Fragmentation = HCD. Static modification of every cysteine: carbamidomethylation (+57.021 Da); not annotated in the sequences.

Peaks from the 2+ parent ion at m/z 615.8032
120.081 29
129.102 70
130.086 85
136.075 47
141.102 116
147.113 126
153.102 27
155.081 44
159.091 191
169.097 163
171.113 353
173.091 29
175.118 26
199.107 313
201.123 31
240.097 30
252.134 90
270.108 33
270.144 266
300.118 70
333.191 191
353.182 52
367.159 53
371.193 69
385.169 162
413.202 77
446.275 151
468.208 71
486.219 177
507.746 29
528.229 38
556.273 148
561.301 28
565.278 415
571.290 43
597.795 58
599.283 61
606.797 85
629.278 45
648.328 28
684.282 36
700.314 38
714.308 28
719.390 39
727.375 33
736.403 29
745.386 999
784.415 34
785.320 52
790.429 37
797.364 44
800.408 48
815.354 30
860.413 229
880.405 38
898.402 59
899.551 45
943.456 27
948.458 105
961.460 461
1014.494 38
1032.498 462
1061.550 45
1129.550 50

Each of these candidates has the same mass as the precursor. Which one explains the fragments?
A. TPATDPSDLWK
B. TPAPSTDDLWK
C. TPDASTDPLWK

A. For the b and y ions, the match counts are 15 for A, 12 for B and 10 for C.

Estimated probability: 99%
Interpreted peaks: 147.113 (y1) | 333.191 (y2) | 446.275 (y3) | 561.301 (y4) | 648.328 (y5) | 745.386 (y6) | 860.413 (y7) | 961.460 (y8) | 1032.498 (y9) | 1129.550 (y10) | 565.278 (y10++) | 199.107 (b2) | 270.144 (b3) | 371.193 (b4) | 486.219 (b5) | 129.102 (y1-H2O) | 130.086 (y1-NH3) | 727.375 (y6-H2O) | 943.456 (y8-H2O) | 1014.494 (y9-H2O) | 507.746 (y9-H2O++) | 556.273 (y10-H2O++) | 252.134 (b3-H2O) | 353.182 (b4-H2O) | 468.208 (b5-H2O) | 880.405 (b9-H2O) | 171.113 (a2) | 606.797 (precursor-H2O++) | 141.102 (PA-CO internal) | 155.081 (AT-H2O internal) | 169.097 (PA internal) | 173.091 (AT internal) | 300.118 (DPS internal) | 385.169 (PATD internal) | 413.202 (PSDL internal) | 599.283 (PSDLW internal) | 159.091 (W immonium)